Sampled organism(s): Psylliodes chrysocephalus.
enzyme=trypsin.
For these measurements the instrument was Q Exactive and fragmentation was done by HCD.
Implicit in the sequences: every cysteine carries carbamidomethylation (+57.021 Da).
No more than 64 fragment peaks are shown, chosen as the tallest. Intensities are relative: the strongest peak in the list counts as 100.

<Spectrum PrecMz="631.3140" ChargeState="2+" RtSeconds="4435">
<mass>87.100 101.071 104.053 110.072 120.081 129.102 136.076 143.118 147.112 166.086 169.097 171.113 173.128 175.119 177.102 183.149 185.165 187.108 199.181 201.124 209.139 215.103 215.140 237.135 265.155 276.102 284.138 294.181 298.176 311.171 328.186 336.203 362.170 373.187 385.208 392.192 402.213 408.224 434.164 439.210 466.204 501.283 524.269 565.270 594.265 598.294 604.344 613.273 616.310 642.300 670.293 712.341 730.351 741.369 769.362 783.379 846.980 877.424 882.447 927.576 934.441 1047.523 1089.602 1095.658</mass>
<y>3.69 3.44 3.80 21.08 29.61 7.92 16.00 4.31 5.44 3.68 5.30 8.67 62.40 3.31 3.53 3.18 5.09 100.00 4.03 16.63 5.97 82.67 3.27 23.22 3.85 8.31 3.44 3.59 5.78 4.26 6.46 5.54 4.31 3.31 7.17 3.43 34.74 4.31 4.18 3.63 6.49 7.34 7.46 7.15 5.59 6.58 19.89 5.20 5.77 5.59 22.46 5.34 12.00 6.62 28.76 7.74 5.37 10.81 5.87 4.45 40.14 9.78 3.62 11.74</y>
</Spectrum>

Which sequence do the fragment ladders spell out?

A neutral mass of 1260.613 Da follows from the precursor at m/z 631.3140 with charge 2+.

y ions, from the C-terminus, starting at water plus a proton (19.018):
y1 166.086: +147.068 = F
y2 265.155: +99.069 = V
y3 402.213: +137.058 = H
y4 501.283: +99.070 = V
y5 616.310: +115.027 = D
y6 730.351: +114.041 = N
y7 877.424: +147.073 = F
y8 934.441: +57.017 = G
y9 1047.523: +113.082 = L/I
The gap from the last y ion to the whole peptide (MH+) is 214.10, which corresponds to a gap that may be D + V (this step gives no order)

Series: b; read from: N-terminus; start: a proton (1.007):
b2 215.103: +214.096 = a gap that may be D + V (this step gives no order)
b3 328.186: +113.083 = L/I
b4 385.208: +57.022 = G

From these steps alone: [214.096]LGFNDVHVF. Leu and Ile weigh the same, so both are written L.

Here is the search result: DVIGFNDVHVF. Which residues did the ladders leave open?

The gap of 214.096 is DV, calculated 214.095.
Its calculated mass is 1260.614 Da, and the precursor gives 1260.613.

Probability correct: 0.99
Ions assigned:
- immonium H, 110.07
- immonium F, 120.08
- internal-IG-CO, 143.12
- y1, 166.09
- internal-IG, 171.11
- a2, 187.11
- internal-VH-CO, 209.14
- b2, 215.10
- internal-VH, 237.14
- y2, 265.16
- b3, 328.19
- internal-VHV, 336.20
- b4, 385.21
- y3, 402.21
- internal-GFND, 434.16
- y7++, 439.21
- internal-NDVH, 466.20
- y4, 501.28
- y9++, 524.27
- y5-H2O, 598.29
- y5, 616.31
- y6-H2O, 712.34
- y6, 730.35
- y7, 877.42
- y8, 934.44
- y9, 1047.52